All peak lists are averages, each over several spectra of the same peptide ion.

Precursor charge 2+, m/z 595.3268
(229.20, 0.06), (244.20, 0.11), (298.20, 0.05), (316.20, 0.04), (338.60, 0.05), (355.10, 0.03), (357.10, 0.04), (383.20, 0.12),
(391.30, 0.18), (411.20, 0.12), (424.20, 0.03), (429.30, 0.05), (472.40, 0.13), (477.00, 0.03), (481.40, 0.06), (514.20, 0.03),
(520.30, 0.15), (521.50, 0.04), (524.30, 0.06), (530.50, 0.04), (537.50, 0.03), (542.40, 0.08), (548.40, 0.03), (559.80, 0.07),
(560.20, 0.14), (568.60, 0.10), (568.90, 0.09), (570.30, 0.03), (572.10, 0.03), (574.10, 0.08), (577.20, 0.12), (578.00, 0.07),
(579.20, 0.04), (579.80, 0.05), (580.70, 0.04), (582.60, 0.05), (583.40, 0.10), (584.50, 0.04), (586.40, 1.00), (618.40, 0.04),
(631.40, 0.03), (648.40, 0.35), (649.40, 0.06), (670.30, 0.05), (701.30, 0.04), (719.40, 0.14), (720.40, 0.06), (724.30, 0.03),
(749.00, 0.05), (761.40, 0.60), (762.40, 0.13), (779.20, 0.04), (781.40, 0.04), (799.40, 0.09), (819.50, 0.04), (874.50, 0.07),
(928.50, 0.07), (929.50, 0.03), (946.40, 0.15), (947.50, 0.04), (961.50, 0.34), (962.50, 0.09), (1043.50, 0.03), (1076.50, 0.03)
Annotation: 244.20 (y2 +PK); 391.30 (y3 +F); 520.30 (y4 +E); 648.40 (y5 +Q); 761.40 (y6 +L); 874.50 (y7 +I); 961.50 (y8 +S); 481.40 (y8++); 1076.50 (y9 +D); 229.20 (b2 +LD); 316.20 (b3 +S); 429.30 (b4 +I); 542.40 (b5 +L); 670.30 (b6 +Q); 799.40 (b7 +E); 946.40 (b8 +F); 1043.50 (b9 +P); 631.40 (y5-NH3); 472.40 (y8-H2O++); 298.20 (b3-H2O); 411.20 (b4-H2O); 524.30 (b5-H2O); 781.40 (b7-H2O); 928.50 (b8-H2O); 586.40 (precursor-H2O++); 649.40 (y5 13C); 762.40 (y6 13C); 947.50 (b8 13C); 962.50 (y8 13C)
Peptide call: LDSILQEFPK
Estimated probability: 0.99
Calculated monoisotopic mass: 1188.6390 Da | Share of listed intensity explained: 68% | Backbone bonds with an ion: 9 of 9 | From protein: Probable nucleolar GTP-binding protein 1 (nog1, O94659) | Position in protein: 62-71 | Taxon: Schizosaccharomyces pombe | Order not shown by the fragments: none

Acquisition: Sample source (organism): Schizosaccharomyces pombe. The spectra were recorded with CID fragmentation. MS2 resolution: low (0.5 m/z tolerance).